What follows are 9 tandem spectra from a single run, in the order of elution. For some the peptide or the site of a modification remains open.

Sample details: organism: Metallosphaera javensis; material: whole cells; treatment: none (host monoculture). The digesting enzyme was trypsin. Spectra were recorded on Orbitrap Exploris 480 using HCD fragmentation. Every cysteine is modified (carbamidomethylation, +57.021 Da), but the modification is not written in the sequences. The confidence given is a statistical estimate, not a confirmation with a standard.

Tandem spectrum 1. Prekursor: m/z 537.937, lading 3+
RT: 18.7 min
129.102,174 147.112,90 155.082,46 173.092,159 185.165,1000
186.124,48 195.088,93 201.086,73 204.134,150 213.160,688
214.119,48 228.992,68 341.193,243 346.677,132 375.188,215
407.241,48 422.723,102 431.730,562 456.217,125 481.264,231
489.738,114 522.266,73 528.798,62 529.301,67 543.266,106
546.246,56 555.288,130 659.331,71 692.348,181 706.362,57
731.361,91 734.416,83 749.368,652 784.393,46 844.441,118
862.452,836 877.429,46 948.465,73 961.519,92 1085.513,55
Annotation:
- 129.10: y(1)-H2O
- 173.09: a(2)
- 543.27: y(10)²⁺
- 147.11: y(1)
- 201.09: b(2)
- 948.47: y(9)
- 706.36: y(13)²⁺
- 1085.51: y(10)
- 877.43: y(8)
Best candidate: AENVIHASDAEEKAK
Confidence in the match: 90%
Other contenders: none
Modifications: none

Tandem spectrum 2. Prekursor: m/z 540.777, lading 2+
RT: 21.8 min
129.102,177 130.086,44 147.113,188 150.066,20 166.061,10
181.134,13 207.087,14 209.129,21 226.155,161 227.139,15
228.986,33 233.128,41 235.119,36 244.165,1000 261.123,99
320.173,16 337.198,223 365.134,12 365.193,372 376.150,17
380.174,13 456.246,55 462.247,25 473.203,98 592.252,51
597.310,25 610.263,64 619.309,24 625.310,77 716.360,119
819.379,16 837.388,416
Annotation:
- 244.17: y(2)
- 837.39: b(8)
- 365.19: b(4)
- 337.20: a(4)
- 147.11: y(1)
- 129.10: y(1)-H2O
- 226.16: y(2)-H2O
- 716.36: y(6)
- 261.12: int PY
- 473.20: int PYPD
- 625.31: b(6)
- 456.25: y(4)
- 130.09: y(1)-NH3
- 233.13: int PY-CO
- 235.12: int HP
- 597.31: a(6)
- 462.25: b(5)
- 619.31: y(5)
- 376.15: int YPD
- 819.38: b(8)-H2O
- 227.14: y(2)-NH3
Best candidate: GGIHPYPDPK
Confidence in the match: 99%
Other contenders: none
Modifications: none

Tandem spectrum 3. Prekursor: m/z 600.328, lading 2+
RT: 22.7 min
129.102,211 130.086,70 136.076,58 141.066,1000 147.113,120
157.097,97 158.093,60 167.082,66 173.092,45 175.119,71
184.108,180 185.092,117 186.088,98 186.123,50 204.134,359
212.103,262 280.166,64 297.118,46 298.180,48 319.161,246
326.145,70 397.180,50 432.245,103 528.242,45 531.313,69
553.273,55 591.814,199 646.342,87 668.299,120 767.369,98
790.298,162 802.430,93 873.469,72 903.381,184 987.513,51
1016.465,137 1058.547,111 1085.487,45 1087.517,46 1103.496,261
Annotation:
- 591.81: prec-NH3²⁺
- 175.12: y(1)
- 158.09: y(1)-NH3
Best candidate: RVEVEIANNR
Confidence in the match: 60%
Other contenders: none

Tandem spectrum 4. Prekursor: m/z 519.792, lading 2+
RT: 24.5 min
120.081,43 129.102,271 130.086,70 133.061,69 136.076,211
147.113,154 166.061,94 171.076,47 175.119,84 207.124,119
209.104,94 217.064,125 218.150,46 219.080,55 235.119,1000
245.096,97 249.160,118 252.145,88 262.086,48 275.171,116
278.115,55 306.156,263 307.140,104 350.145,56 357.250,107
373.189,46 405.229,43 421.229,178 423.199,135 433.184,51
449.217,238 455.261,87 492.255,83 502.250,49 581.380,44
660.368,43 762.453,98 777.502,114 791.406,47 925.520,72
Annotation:
- 129.10: y(1)-H2O
- 147.11: y(1)
- 777.50: y(7)
- 130.09: y(1)-NH3
- 262.09: b(2)
- 218.15: y(2)
- 581.38: y(5)
Best candidate: M[Oxidation]NPVHILAK
Confidence in the match: 90%
Other contenders: none
Modifications: oxidation on M1

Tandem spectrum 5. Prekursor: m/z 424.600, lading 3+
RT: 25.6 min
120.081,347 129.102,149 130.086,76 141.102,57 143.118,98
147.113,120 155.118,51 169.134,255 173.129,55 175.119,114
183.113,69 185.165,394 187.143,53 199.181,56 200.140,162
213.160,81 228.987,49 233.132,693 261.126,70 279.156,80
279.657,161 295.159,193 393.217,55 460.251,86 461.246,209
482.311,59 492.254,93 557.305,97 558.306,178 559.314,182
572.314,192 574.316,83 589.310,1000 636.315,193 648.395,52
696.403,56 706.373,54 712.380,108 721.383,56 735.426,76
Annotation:
- 185.17: a(2)
- 129.10: y(1)-H2O
- 147.11: y(1)
- 213.16: b(2)
- 130.09: y(1)-NH3
- 696.40: y(6)
Best candidate: VILLHHPTTIK
Confidence in the match: 90%
Other contenders: none
Modifications: none

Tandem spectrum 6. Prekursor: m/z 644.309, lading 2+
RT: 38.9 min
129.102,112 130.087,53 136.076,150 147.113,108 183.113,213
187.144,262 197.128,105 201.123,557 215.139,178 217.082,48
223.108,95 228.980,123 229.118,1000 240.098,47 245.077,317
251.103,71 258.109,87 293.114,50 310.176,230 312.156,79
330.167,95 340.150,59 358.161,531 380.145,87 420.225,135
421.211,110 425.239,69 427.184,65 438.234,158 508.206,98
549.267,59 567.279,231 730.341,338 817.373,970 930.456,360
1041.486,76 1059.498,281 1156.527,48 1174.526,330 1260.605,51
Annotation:
- 229.12: b(2)
- 817.37: y(6)
- 201.12: a(2)
- 358.16: b(3)
- 930.46: y(7)
- 730.34: y(5)
- 1174.53: y(9)
- 245.08: int DE
- 1059.50: y(8)
- 567.28: y(4)
- 310.18: y(2)
- 438.23: y(3)
- 136.08: Y immonium
- 420.23: y(3)-H2O
- 129.10: y(1)-H2O
- 421.21: y(3)-NH3
- 147.11: y(1)
- 508.21: int SYEQ
- 330.17: a(3)
- 223.11: int SY-CO
- 380.15: int SYE
- 258.11: int EQ
- 1041.49: y(8)-H2O
- 251.10: int SY
- 340.15: b(3)-H2O
- 549.27: y(4)-H2O
- 130.09: y(1)-NH3
- 293.11: int YE
- 217.08: int DE-CO
- 240.10: int EQ-H2O
Best candidate: LDELSYEQYK
Confidence in the match: 99%
Other contenders: none
Modifications: none

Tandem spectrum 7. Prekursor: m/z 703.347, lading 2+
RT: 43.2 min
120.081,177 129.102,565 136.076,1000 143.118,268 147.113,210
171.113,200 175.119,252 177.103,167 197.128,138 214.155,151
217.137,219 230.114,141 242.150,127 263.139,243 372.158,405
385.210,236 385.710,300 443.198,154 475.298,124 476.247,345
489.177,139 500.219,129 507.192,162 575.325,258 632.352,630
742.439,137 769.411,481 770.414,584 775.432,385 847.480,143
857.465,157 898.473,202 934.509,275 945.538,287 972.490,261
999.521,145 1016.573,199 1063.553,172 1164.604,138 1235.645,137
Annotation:
- 972.49: y(8)
- 175.12: y(1)
- 120.08: F immonium
- 177.10: a(2)
- 857.47: y(7)
- 742.44: y(6)
Best candidate: GFTQDDGHIFLR
Confidence in the match: 90%
Other contenders: none
Modifications: none
Apparently also in the isolation window: AVATESGANFIAVR, 2+, precursor 703.37. Ions: b(2) 171.11, b(3) 242.15, y(8) 847.48, y(9) 934.51, y(10) 1063.55, y(11) 1164.60, y(12) 1235.65

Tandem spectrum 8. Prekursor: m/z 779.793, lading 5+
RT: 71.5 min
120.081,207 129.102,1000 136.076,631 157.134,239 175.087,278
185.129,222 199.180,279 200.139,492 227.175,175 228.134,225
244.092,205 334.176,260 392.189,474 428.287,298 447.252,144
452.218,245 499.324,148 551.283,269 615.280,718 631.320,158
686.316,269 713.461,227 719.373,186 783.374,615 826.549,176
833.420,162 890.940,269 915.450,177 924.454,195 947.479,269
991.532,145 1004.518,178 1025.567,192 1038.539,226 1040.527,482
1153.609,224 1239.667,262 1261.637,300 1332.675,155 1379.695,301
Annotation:
- 129.10: y(1)-H2O
- 615.28: y(5)
- 136.08: Y immonium
- 783.37: y(7)
- 200.14: a(2)
- 1040.53: b(9)
- 392.19: y(7)²⁺
- 686.32: y(6)
- 551.28: y(5)-CH4SO
- 452.22: y(4)
- 228.13: b(2)
- 1153.61: b(10)
- 719.37: y(7)-CH4SO
- 833.42: y(8)-CH4SO
Best candidate: NLKPLEESEIIAIIDEEKREVEQYENPAYAM[Oxidation]SK
Confidence in the match: 60%
Other contenders: none

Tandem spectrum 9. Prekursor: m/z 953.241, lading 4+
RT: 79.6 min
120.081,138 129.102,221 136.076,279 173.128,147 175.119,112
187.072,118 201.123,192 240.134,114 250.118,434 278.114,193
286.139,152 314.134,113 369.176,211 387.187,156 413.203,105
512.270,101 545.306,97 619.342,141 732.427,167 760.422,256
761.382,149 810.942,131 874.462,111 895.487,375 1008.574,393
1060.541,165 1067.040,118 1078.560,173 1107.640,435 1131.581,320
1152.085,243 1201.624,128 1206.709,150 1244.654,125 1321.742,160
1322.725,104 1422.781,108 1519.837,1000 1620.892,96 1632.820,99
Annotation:
- 250.12: a(2)
- 1131.58: y(9)
- 136.08: Y immonium
- 1152.09: y(20)²⁺
- 278.11: b(2)
- 1060.54: y(8)
- 761.38: y(6)
- 120.08: F immonium
- 1201.62: y(21)²⁺
- 1244.65: y(10)
- 1067.04: y(18)²⁺
- 175.12: y(1)
- 874.46: y(7)
- 545.31: y(4)
Best candidate: NYSEFEKLGVQLVGLSVDSIYSHIAWLTDIEQR
Confidence in the match: 90%
Other contenders: none
Modifications: none
Apparently also in the isolation window: EGVTPTDVVLYITETLR, 2+, precursor 953.51. Ions: b(2) 187.07, b(3) 286.14, b(4) 387.19, y(5) 619.34, y(6) 732.43, y(7) 895.49, y(8) 1008.57, y(9) 1107.64, y(10) 1206.71, y(11) 1321.74, y(12) 1422.78, y(13) 1519.84, y(14) 1620.89